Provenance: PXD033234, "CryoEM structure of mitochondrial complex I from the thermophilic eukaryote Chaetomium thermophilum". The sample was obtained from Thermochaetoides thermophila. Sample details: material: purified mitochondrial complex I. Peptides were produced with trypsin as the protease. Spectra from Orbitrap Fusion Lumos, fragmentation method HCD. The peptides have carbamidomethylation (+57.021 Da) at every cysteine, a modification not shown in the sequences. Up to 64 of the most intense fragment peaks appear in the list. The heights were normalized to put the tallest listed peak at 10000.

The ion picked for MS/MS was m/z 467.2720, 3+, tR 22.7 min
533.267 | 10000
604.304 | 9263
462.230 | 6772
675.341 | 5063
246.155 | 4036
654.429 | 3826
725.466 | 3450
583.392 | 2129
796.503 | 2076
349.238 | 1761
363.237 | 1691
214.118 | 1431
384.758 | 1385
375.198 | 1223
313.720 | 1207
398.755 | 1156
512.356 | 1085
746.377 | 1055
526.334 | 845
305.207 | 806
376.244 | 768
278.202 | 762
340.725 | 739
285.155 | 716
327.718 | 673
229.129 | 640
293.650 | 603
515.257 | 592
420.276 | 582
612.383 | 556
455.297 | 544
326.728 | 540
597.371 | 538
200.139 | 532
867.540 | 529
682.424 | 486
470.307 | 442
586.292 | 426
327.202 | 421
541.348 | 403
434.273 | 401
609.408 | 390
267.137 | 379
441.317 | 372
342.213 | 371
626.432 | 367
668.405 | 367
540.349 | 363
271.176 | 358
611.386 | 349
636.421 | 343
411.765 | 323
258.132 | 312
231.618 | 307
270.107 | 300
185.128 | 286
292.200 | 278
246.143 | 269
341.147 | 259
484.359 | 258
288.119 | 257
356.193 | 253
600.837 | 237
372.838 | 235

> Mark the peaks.
246.155: y2 +AR, 375.198: y3 +E, 462.230: y4 +S, 231.618: y4²⁺, 533.267: y5 +A, 267.137: y5²⁺, 604.304: y6 +A, 675.341: y7 +A, 746.377: y8 +A, 600.837: y13²⁺, 200.139: b2 +AK, 441.317: b4 +KL, 512.356: b5 +A, 583.392: b6 +A, 292.200: b6²⁺, 654.429: b7 +A, 327.718: b7²⁺, 725.466: b8 +A, 363.237: b8²⁺, 796.503: b9 +A, 398.755: b9²⁺, 867.540: b10 +A, 434.273: b10²⁺, 229.129: y2-NH3, 515.257: y5-H2O, 258.132: y5-H2O²⁺, 586.292: y6-H2O, 293.650: y6-H2O²⁺, 636.421: b7-H2O, 484.359: a5, 626.432: a7, 185.128: int. LA, 214.118: int. AAA, 270.107: int. ASE-H2O, 285.155: int. AAAA, 288.119: int. ASE, 327.202: int. LAAA

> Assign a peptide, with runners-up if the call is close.
AKKLAAAAAAASEAR
Confidence in the match: 99%